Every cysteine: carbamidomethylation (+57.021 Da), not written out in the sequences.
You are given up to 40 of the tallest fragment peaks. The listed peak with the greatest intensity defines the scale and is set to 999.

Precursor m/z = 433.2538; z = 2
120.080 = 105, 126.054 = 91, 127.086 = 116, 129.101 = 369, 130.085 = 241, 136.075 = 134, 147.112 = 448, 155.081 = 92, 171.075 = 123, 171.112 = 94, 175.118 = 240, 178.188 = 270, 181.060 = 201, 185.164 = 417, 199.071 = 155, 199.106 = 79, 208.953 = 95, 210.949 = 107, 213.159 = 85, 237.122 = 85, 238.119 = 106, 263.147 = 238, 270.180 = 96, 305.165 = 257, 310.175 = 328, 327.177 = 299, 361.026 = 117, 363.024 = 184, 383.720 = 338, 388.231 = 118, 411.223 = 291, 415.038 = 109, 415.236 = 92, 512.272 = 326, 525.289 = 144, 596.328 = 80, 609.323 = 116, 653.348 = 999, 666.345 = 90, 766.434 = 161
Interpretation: VLGAHNVR
How sure: firm
Other candidates: n/a
Modifications: none; Intensity explained: 41%; Organism: Homo sapiens; Precursor neutral mass: 864.493 Da
Assigned peaks:
171.112,internal LG
175.118,y1
185.164,a2
213.159,b2
263.147,y4 2+
270.180,b3
327.177,y6 2+
383.720,y7 2+
388.231,y3
525.289,y4
596.328,y5
653.348,y6
766.434,y7

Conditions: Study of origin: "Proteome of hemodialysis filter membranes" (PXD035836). Sample species: Homo sapiens. Conditions of this sample: material: hemodialysis membrane eluate; clinical group: end stage renal disease; treatment: hemodialysis; extract: chaotropic buffer elution; method: Orbitrap Fusion Lumos. Cleaved with trypsin. Fragmentation type: HCD.